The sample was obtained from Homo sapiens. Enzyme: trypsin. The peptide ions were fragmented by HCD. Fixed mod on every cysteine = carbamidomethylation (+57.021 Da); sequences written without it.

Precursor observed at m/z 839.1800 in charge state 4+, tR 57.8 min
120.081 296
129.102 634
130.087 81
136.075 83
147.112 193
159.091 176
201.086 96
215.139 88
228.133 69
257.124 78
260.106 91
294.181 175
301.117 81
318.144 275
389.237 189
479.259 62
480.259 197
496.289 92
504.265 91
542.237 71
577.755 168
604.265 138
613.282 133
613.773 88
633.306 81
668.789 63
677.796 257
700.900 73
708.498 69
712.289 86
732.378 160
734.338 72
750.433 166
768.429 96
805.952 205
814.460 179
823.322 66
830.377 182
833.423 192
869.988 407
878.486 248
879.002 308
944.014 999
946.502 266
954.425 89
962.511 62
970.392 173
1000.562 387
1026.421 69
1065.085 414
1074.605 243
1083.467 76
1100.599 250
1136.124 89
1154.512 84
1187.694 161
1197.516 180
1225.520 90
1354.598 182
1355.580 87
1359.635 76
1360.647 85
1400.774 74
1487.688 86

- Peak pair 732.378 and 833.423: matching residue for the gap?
  A gap of 101.045 fits threonine (T), residue mass 101.048.

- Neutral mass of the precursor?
  (m/z − 1.00728) × 4 = 3352.691 Da.

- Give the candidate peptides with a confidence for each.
  KNPGVGNGDDEAAELMQQVNVLKLTVEDLEK
Confidence: 99%

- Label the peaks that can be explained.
  y1-H2O (129.102) | y1-NH3 (130.087) | y1 (147.112) | internal EA (201.086) | internal LT (215.139) | internal QV (228.133) | internal QQ (257.124) | internal MQ (260.106) | y3 (389.237) | b5-NH3 (479.259) | b5 (496.289) | y4 (504.265) | b11++ (542.237) | b12++ (577.755) | b13-H2O++ (604.265) | b13++ (613.282) | y5 (633.306) | b14-H2O++ (668.789) | b14++ (677.796) | y12++ (700.900) | y6 (732.378) | b15++ (734.338) | y13++ (750.433) | y14-NH3++ (805.952) | y14++ (814.460) | y7 (833.423) | y15-NH3++ (869.988) | y15++ (878.486) | y16++ (944.014) | y8 (946.502) | b10 (954.425) | y17++ (1000.562) | y18++ (1065.085) | y9 (1074.605) | b11 (1083.467) | y19++ (1100.599) | y20++ (1136.124) | b12 (1154.512) | y10 (1187.694) | b13 (1225.520) | b14 (1354.598) | y12 (1400.774)

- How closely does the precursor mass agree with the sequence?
  Calculated m/z: 839.1778; error: +2.6 ppm.

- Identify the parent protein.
  Microtubule-associated protein RP/EB family member 1 (MAPRE1, Q15691), residues 182 to 212.

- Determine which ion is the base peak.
  That peak, m/z 944.014, is y16++: the last 16 residues (MQQVNVLKLTVEDLEK), charge 2+.

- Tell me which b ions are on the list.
  b5, b10, b11, b12, b13, b14 and b15.